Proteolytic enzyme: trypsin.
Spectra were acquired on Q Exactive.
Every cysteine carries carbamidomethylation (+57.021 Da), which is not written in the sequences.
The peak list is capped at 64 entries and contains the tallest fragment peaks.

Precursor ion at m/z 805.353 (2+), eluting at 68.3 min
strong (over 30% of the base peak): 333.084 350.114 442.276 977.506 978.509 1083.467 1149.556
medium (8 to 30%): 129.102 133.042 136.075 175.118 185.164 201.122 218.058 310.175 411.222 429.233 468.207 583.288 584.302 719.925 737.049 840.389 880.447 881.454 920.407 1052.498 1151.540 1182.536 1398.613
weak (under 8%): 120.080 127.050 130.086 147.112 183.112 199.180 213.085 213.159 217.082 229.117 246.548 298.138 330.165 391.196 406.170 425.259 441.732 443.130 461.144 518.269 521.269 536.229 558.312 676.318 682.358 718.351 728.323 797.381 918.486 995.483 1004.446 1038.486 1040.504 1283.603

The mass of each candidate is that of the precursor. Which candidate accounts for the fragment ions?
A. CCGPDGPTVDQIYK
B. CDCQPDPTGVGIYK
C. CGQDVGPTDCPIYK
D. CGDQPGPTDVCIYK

D fits best. For the b and y ions, the match counts are 2 for A, 2 for B, 5 for C and 11 for D.

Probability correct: 99%
Fragment assignments:
129.102 y1-H2O
130.086 y1-NH3
133.042 a1
136.075 Imm-Y
147.112 y1
218.058 b2
310.175 y2
333.084 b3
443.130 b4-H2O
461.144 b4
468.207 internal PGPTD
583.288 y4
682.358 y5
797.381 y6
995.483 y8
1052.498 y9
1149.556 y10